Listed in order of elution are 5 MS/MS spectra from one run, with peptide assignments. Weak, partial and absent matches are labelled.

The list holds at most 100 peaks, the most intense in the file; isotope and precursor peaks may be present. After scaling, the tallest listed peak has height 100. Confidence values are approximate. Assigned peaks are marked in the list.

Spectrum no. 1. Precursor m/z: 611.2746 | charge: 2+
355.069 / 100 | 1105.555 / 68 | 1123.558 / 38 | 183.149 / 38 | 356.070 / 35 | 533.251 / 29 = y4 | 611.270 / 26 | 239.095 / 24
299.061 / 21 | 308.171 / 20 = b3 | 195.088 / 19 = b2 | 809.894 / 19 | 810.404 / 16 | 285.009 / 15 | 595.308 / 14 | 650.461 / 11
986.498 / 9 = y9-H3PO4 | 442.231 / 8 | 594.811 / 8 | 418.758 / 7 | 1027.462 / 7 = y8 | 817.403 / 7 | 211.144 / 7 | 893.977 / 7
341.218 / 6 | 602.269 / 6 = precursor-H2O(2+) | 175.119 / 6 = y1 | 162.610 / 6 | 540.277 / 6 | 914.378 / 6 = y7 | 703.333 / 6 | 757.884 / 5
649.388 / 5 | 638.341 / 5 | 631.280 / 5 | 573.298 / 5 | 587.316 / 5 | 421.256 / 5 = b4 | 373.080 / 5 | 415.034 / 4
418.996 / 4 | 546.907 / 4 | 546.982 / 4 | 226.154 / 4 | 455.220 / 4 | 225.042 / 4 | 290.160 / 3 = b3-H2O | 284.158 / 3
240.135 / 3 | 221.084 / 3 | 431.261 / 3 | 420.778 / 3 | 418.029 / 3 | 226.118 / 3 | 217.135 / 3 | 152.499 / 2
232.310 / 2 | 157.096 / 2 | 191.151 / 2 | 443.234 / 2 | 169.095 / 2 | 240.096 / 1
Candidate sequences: {"HGIITS(ph)PC(cam)TR": "90%", "HGIIT(ph)SPC(cam)TR": "5%"}
Too few site-determining ions to place the modification firmly.
Molecular formula: C47H81N16O18PS
Residues the ladder does not order: H1-G2, T5-S6, P7-T9

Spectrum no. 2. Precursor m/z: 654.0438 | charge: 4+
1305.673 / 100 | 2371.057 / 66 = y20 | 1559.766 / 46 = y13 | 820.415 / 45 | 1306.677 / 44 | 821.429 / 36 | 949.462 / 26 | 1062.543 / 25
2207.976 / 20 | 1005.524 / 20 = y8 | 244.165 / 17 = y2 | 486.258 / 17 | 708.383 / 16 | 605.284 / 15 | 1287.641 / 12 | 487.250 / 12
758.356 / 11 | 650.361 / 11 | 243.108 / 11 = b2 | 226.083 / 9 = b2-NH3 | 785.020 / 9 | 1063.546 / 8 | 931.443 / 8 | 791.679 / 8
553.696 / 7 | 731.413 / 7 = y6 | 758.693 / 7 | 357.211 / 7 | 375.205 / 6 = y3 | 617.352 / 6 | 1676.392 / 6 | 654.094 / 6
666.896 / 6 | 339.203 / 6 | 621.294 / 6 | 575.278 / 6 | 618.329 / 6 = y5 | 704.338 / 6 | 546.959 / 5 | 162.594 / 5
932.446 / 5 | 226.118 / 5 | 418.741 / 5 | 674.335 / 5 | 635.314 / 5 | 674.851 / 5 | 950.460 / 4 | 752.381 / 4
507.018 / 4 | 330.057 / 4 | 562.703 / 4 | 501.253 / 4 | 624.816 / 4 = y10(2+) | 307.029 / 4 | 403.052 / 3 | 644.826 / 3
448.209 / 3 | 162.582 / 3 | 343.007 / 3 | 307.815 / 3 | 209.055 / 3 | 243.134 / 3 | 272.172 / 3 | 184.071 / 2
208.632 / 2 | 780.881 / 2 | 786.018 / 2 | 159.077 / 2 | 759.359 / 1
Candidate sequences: {"NQY(ph)GSSHSLPDVQDHHIKDMPK": "30%", "NQYGSSHS(ph)LPDVQDHHIKDMPK": "25%", "NQYGSS(ph)HSLPDVQDHHIKDMPK": "20%", "NQYGS(ph)SHSLPDVQDHHIKDMPK": "20%"}
Too few site-determining ions to place the modification firmly.
Probably co-isolated: DKLEPYADNLK (2+), giving b3 357.21, b4 486.26, y7 820.42, y8 949.46, y9 1062.54

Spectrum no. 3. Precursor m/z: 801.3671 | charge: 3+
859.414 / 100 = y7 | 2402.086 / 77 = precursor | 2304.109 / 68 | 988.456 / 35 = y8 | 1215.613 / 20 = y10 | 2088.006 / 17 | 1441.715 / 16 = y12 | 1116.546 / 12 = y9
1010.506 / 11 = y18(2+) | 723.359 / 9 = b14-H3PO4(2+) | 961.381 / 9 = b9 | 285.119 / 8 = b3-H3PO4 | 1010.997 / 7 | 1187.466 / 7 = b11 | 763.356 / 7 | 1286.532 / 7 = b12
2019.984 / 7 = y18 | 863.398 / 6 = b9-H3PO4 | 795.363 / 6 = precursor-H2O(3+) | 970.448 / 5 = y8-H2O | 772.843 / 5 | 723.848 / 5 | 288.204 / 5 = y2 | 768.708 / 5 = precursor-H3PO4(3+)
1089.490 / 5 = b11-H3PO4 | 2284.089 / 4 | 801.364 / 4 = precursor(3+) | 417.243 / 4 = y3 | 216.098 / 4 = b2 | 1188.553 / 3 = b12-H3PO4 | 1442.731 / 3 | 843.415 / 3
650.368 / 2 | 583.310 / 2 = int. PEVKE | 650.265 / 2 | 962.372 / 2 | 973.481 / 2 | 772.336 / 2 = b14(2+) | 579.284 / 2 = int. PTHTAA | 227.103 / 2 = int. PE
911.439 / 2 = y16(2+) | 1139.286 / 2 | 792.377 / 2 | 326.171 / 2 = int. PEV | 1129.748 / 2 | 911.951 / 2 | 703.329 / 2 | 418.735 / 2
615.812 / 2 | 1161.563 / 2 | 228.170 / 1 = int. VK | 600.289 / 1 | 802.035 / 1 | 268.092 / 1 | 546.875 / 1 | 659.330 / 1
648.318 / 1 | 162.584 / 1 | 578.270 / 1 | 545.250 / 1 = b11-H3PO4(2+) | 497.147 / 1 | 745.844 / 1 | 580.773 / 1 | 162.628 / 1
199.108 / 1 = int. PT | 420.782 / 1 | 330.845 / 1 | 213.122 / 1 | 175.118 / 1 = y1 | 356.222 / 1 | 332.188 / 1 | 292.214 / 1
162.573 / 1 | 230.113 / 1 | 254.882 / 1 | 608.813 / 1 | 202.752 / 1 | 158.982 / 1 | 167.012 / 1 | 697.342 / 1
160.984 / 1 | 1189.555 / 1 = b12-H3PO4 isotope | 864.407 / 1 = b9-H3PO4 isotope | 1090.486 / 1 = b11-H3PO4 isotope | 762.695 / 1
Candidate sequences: {"SQS(ph)PTHTAAPEVKEPTEDELR": "85%", "S(ph)QSPTHTAAPEVKEPTEDELR": "15%"}
Too few site-determining ions to place the modification firmly.
Molecular formula: C97H157N28O41P
Residues the ladder does not order: S1-Q2, P4-T5, H6-A9, P10-E11, P15-D18

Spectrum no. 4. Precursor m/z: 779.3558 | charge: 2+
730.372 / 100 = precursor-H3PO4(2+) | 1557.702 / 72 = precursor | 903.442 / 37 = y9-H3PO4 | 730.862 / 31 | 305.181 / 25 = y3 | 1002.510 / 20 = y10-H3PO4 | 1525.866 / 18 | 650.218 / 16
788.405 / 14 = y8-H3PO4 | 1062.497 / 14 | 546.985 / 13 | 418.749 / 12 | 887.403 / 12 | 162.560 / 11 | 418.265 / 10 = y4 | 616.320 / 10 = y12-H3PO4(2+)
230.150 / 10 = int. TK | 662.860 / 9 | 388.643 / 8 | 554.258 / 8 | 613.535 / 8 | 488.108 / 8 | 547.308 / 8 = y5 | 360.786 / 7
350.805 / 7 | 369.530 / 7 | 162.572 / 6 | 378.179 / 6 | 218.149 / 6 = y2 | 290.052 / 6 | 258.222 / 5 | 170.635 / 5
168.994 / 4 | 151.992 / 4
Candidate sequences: {"(ac)-ADTKVDS(ph)ATEISAK": "60%", "(ac)-ADTKVDSAT(ph)EISAK": "35%"}
Too few site-determining ions to place the modification firmly.

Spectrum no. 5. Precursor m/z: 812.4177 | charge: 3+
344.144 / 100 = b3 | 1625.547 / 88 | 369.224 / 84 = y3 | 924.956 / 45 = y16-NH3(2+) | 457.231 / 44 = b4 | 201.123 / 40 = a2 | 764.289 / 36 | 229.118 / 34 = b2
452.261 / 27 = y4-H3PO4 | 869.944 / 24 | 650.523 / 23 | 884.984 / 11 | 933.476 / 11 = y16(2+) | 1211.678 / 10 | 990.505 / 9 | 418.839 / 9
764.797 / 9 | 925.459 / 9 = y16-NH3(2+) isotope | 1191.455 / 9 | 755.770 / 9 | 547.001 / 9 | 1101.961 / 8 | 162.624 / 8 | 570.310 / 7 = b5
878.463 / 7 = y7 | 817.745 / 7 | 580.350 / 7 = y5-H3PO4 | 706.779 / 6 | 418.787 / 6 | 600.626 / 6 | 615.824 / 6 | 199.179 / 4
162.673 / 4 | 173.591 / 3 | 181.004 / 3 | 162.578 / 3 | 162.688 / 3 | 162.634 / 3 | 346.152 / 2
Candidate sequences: {"DLDLIQSTQLESTLSLKT(ph)PPR": "90%"}
Molecular formula: C102H176N27O39P
Residues the ladder does not order: D1-L2, Q6-L14, S15-T18, P19-R21

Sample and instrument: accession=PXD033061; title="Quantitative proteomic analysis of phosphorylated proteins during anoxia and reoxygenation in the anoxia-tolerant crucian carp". Source organism: Carassius carassius. Brain tissue lysed, acetone-precipitated, reduced, alkylated and trypsin-digested; phosphopeptides enriched on TiO2; nano-LC C18 50 cm, 180 min gradient; Q Exactive data-dependent top-10 HCD, label-free quantitation. Enzyme used for proteolysis: trypsin. MS used: Q Exactive.